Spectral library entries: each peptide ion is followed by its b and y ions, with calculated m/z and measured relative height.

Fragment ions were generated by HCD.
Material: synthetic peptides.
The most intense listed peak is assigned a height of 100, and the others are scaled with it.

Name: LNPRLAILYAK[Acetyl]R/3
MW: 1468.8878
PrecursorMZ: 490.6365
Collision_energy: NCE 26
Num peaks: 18
175.119 2 y1
228.134 11 b2
290.166 7 y4++
333.208 4 b6++
345.224 3 y2
346.708 5 y5++
389.750 4 b7++
416.262 20 y3
446.292 2 b8++
579.325 43 y4
621.888 100 y10++
648.395 2 b11++
665.409 13 b6
678.909 15 y11++
692.409 16 y5
778.493 26 b7
805.493 2 y6
891.577 8 b8

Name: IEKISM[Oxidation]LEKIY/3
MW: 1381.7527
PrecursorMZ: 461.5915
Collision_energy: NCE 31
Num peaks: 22
182.081 82 y1
243.134 48 b2
295.165 45 y2
333.197 5 y5++
359.694 5 b6++
371.229 65 b3
423.260 28 y3
450.231 6 y7++
484.313 25 b4
544.805 40 b9++
552.303 22 y4
570.820 49 y9++
601.347 3 b10++
635.342 100 y10++
665.387 14 y5
718.380 46 b6
812.422 5 y6
831.464 15 b7
899.454 18 y7
960.507 8 b8
1012.538 15 y8
1088.602 6 b9

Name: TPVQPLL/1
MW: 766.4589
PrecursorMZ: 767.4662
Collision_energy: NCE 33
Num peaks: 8
199.108 26 b2
245.186 19 y2
298.176 47 b3
342.239 53 y3
426.235 100 b4
470.297 12 y4
523.287 10 b5
636.372 10 b6

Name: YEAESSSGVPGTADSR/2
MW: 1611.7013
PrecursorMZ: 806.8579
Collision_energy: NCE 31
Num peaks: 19
175.119 2 y1
262.151 17 y2
293.113 26 b2
364.150 13 b3
377.178 2 y3
448.215 2 y4
493.193 5 b4
580.225 2 b5
606.284 3 y6
703.337 100 y7
802.405 4 y8
811.310 2 b8
859.427 14 y9
910.379 2 b9
946.459 13 y10
1033.491 12 y11
1120.523 17 y12
1249.566 5 y13
1320.603 7 y14

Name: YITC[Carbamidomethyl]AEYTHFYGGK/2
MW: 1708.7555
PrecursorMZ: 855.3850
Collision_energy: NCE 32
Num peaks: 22
147.113 14 y1
204.134 17 y2
261.156 59 y3
277.155 85 b2
378.202 27 b3
424.219 56 y4
538.233 6 b4
551.254 5 y9++
571.287 58 y5
586.772 11 y10++
666.788 33 y11++
708.346 57 y6
717.311 63 y12++
738.313 6 b6
809.394 45 y7
972.457 64 y8
1101.500 60 y9
1172.537 86 y10
1286.551 9 b10
1332.568 44 y11
1433.615 100 y12
1449.614 5 b11

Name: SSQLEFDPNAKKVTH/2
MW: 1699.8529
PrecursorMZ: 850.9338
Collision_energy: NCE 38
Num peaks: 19
156.077 100 y1
175.071 17 b2
257.124 55 y2
303.130 60 b3
356.193 14 y3
416.214 28 b4
447.761 22 y8++
484.288 31 y4
578.809 2 y10++
612.383 17 y5
673.341 2 b12++
683.420 10 y6
797.463 6 y7
894.516 68 y8
1009.543 7 y9
1156.611 10 y10
1285.654 8 y11
1398.738 4 y12
1444.743 2 b13

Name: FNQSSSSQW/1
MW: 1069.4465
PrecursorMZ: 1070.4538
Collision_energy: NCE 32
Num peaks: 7
205.097 20 y1
262.119 90 b2
333.156 32 y2
390.177 100 b3
477.209 71 b4
564.241 32 b5
866.364 25 b8

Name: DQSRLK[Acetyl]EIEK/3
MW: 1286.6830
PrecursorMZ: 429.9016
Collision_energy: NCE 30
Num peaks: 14
147.113 21 y1
244.093 10 b2
276.155 11 y2
344.697 1 y5++
389.239 10 y3
401.239 1 y6++
479.290 8 y7++
487.226 2 b4
518.282 15 y4
522.806 100 y8++
586.835 5 y9++
600.310 2 b5
688.388 6 y5
801.472 3 y6

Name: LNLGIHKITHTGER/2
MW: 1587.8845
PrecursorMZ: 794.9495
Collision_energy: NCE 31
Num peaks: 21
175.119 33 y1
228.134 48 b2
341.218 7 b3
361.183 9 y3
398.240 31 b4
462.231 11 y4
539.791 71 y9++
599.290 19 y5
624.844 36 y11++
648.383 26 b6
681.386 58 y12++
700.337 61 y6
738.408 26 y13++
776.478 22 b7
813.421 90 y7
889.562 18 b8
941.516 80 y8
1078.575 100 y9
1248.681 24 y11
1361.765 8 y12
1414.780 7 b13